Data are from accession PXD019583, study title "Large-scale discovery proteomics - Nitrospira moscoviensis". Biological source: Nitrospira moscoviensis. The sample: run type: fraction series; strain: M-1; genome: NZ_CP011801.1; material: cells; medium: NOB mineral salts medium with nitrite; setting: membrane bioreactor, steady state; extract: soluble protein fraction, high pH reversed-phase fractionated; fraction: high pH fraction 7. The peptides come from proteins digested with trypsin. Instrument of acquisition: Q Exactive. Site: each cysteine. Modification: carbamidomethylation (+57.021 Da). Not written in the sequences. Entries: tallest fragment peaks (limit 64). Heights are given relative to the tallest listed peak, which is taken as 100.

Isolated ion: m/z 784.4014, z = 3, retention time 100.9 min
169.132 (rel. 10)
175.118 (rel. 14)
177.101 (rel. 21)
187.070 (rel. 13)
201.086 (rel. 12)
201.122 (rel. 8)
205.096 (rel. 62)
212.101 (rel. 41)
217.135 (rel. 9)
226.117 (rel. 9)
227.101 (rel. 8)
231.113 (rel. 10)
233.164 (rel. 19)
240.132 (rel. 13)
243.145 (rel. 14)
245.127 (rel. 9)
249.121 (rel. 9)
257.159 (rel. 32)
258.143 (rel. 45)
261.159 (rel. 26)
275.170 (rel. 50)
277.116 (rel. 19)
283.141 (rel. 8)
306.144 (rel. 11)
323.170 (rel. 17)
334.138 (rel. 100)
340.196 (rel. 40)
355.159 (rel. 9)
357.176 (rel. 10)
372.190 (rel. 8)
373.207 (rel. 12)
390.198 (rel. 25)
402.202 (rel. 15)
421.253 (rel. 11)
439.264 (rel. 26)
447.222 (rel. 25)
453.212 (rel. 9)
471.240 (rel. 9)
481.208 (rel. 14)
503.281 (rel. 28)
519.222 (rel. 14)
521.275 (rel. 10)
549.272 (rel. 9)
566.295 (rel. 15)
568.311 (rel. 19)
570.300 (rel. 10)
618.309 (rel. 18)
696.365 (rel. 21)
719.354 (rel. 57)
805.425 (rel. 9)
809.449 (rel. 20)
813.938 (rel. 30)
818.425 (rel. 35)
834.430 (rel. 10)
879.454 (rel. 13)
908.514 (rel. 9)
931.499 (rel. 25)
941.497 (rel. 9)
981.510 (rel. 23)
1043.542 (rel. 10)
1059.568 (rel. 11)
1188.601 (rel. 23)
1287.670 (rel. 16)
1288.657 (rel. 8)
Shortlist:
  FGEFLMPNKVEQLVTDLDQK [very high, 99%]
Mods: none
Matched intensity: 78%
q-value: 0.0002
Protein match: AmmeMemoRadiSam system protein B (NITMOv2_3296, A0A0K2GFQ7)
Species: Nitrospira moscoviensis
Observed mass: 2350.182 Da
Annotated peaks:
y2+ 275.170
y3+ 390.198
y4+ 503.281
y5+ 618.309
y6+ 719.354
y7+ 818.425
y8+ 931.499
y9+ 1059.568
y10+ 1188.601
y11+ 1287.670
y14++ 813.938
y15++ 879.454
b2+ 205.096
b3+ 334.138
b4+ 481.208
b17++ 981.510
y2-H2O+ 257.159
y2-NH3+ 258.143
y3-H2O+ 372.190
y9-H2O++ 521.275
y14-NH3++ 805.425
a2+ 177.101
a3+ 306.144
a4+ 453.212
internal GE 187.070
internal VT 201.122
internal PN 212.101
internal FL-CO 233.164
internal NK 243.145
internal EF-CO 249.121
internal FL 261.159
internal EF 277.116
internal PNK 340.196
internal VEQ 357.176
internal PNKV 439.264
internal GEFL 447.222
internal MPNK 471.240
internal PNKVE 568.311
internal PNKVEQ 696.365